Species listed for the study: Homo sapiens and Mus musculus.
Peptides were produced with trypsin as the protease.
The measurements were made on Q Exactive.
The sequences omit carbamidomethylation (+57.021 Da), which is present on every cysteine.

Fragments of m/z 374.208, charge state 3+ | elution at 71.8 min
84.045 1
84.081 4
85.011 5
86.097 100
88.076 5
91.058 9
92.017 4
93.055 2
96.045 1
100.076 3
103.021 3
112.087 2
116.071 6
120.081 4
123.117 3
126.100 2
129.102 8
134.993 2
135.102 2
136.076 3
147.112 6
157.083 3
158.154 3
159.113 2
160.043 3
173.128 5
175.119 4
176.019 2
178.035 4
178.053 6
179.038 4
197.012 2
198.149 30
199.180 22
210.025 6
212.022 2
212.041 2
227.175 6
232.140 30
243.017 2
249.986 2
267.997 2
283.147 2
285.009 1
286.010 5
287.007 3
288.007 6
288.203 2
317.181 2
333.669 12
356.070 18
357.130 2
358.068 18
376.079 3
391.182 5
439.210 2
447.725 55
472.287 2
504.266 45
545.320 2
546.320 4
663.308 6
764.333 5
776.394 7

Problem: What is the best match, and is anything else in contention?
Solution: ILIDRYDGR
Probability: 0.99

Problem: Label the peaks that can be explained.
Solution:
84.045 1 none
84.081 4 none
85.011 5 none
86.097 100 imm(L/I)
88.076 5 none
91.058 9 none
92.017 4 none
93.055 2 none
96.045 1 none
100.076 3 none
103.021 3 none
112.087 2 imm(R-NH3)
116.071 6 none
120.081 4 none
123.117 3 none
126.100 2 none
129.102 8 none
134.993 2 none
135.102 2 none
136.076 3 imm(Y)
147.112 6 none
157.083 3 none
158.154 3 none
159.113 2 none
160.043 3 none
173.128 5 none
175.119 4 y1+
176.019 2 none
178.035 4 none
178.053 6 none
179.038 4 none
197.012 2 none
198.149 30 none
199.180 22 a2+
210.025 6 none
212.022 2 none
212.041 2 none
227.175 6 b2+
232.140 30 y2+
243.017 2 none
249.986 2 none
267.997 2 none
283.147 2 none
285.009 1 none
286.010 5 none
287.007 3 none
288.007 6 none
288.203 2 none
317.181 2 none
333.669 12 y5++
356.070 18 none
357.130 2 none
358.068 18 none
376.079 3 none
391.182 5 y6++
439.210 2 y7-NH3++
447.725 55 y7++
472.287 2 none
504.266 45 y8++
545.320 2 none
546.320 4 none
663.308 6 none
764.333 5 y6-NH3+
776.394 7 none